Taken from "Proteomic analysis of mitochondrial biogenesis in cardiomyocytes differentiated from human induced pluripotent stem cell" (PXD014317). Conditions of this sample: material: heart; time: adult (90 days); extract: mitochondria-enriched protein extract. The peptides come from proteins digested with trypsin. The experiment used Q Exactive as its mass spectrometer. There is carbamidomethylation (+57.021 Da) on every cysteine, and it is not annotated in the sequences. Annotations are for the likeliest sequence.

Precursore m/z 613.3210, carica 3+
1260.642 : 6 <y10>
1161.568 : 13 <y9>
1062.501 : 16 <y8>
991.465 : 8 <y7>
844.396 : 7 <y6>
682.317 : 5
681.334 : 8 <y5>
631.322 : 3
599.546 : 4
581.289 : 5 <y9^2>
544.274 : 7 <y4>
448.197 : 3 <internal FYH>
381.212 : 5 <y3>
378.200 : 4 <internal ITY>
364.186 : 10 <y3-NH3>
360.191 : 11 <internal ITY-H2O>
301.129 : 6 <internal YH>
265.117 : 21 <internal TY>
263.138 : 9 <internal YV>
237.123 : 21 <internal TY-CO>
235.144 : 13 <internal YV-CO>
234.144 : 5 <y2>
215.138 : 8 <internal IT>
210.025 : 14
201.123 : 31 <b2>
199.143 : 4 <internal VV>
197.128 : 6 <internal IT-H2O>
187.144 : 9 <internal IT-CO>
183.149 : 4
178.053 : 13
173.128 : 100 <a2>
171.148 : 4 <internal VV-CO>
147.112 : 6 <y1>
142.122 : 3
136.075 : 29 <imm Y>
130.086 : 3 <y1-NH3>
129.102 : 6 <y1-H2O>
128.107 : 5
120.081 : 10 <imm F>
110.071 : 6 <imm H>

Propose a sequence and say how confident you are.
  SIITYVVAFYHYFSK | 0.99

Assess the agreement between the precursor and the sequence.
Expected m/z 613.3223; deviation -2.1 ppm.

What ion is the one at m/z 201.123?
m/z 201.123 is labelled b2, which refers to the first 2 residues (SI), charge 1+.

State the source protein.
Spectrin beta chain, erythrocytic (SPTB, P11277, Homo sapiens), residues 265 to 279; the same sequence is also encoded elsewhere (other genes: 1).

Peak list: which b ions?
b2.